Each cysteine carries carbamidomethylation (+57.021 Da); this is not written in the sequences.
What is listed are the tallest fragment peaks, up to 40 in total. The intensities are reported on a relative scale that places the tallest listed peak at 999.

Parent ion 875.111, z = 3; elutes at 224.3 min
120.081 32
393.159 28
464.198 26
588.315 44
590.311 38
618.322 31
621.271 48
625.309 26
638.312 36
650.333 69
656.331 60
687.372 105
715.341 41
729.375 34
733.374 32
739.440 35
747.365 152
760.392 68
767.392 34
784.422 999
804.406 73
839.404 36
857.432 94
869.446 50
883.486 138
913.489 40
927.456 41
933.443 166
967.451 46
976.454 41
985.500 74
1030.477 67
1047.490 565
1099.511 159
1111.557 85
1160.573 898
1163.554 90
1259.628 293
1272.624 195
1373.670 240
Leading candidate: AGGFLGFTAYNGPEASSLVPPSAGVEK, low
Measured neutral mass: 2622.311 Da
Explained peaks: 784.422 y8 | 1099.511 b11 | 883.486 y9 | 687.372 y7 | 804.406 b9-H2O | 650.333 b7 | 869.446 precursor-NH3 3+ | 967.451 b10-H2O | 590.311 y6 | 767.392 y8-NH3 | 733.374 b8-H2O | 120.081 imm(F)

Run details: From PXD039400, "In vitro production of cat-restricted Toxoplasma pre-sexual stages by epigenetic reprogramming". Species listed for the study: Homo sapiens and Toxoplasma gondii RH. The sample: strain: RH AP2XII-1 mAID / AP2XI-2 mAID; material: infected human foreskin fibroblast cells; genotype: AP2XII-1 and AP2XI-2 conditional double knockdown (auxin-inducible degron); treatment: indole-3-acetic acid (AP2 depletion); time: 48 h; medium: DMEM with 10% fetal bovine serum. Enzyme: trypsin. The instrument used was Q Exactive HF.